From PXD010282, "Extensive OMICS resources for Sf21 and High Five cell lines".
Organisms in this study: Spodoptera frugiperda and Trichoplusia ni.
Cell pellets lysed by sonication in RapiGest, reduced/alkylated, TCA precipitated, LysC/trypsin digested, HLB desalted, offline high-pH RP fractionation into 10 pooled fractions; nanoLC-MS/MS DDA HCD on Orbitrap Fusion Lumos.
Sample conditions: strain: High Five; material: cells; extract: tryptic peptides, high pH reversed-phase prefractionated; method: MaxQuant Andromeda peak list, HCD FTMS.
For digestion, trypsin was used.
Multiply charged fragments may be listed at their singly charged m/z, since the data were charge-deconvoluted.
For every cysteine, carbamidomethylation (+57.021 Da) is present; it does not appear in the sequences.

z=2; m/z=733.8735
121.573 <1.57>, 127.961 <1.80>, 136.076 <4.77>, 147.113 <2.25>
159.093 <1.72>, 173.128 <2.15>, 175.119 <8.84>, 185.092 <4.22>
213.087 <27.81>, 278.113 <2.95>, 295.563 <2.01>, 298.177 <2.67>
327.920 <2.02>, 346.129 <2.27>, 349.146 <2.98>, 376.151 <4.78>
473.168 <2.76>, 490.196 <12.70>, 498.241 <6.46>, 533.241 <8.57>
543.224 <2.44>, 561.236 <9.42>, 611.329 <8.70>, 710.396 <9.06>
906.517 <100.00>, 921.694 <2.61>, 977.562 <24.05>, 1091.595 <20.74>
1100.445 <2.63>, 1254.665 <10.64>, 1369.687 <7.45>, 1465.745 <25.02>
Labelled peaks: 175.119 y1 +R; 498.241 y4 +HAD; 611.329 y5 +L; 710.396 y6 +V; 906.517 y8 +PV; 977.562 y9 +A; 1091.595 y10 +N; 1254.665 y11 +Y; 1369.687 y12 +D; 213.087 b2 +PD; 376.151 b3 +Y; 490.196 b4 +N; 561.236 b5 +A; 473.168 b4-17; 543.224 b5-18; 185.092 a2; 533.241 a5; 278.113 int YN; 136.076 immonium Y
Proposed peptide: PDYNAPVVLHADR (confidence 99%)
Mods: none
Precursor mass error: +0.7 ppm
Matched intensity: 84%
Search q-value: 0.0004
Precursor neutral mass: 1465.732 Da
Peptide ends: one end was not made by the enzyme